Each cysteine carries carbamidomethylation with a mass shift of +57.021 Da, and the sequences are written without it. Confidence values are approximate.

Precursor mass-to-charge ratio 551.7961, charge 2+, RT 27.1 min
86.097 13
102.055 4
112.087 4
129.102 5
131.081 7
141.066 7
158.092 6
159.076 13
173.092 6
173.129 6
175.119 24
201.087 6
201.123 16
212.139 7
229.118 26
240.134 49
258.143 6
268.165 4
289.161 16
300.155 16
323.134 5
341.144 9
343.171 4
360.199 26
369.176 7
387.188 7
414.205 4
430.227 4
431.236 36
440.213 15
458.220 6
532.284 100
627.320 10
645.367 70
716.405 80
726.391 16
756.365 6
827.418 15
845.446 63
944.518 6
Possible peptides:
* GTVEAITAAGGR (very strong, 99%)
Chemical formula: C45H79N15O17 | Matched intensity: 89% | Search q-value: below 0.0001 | Protein: Short chain dehydrogenase (FRAAL3460, Q0RK55) | Organism: Frankia alni | Precursor neutral mass: 1101.578 Da | Order taken from the database: G1-T2
Identified fragments: 175.119 is y1, 289.161 is y3, 360.199 is y4, 431.236 is y5, 532.284 is y6, 645.367 is y7, 716.405 is y8, 845.446 is y9, 944.518 is y10, 159.076 is b2, 258.143 is b3, 387.188 is b4, 458.220 is b5, 158.092 is y1-NH3, 343.171 is y4-NH3, 414.205 is y5-NH3, 141.066 is b2-H2O, 240.134 is b3-H2O, 369.176 is b4-H2O, 440.213 is b5-H2O, 131.081 is a2, 430.227 is a5, 173.092 is int. TA, 173.129 is int. TV-CO, 201.087 is int. EA, 201.123 is int. TV, 229.118 is int. VE, 300.155 is int. VEA, 86.097 is imm. L/I, 102.055 is imm. E, 112.087 is imm. R-NH3

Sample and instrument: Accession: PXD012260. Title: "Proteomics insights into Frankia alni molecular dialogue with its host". Taxonomy: Frankia alni ACN14a. Protein digestion was performed with trypsin. Measured on Q Exactive.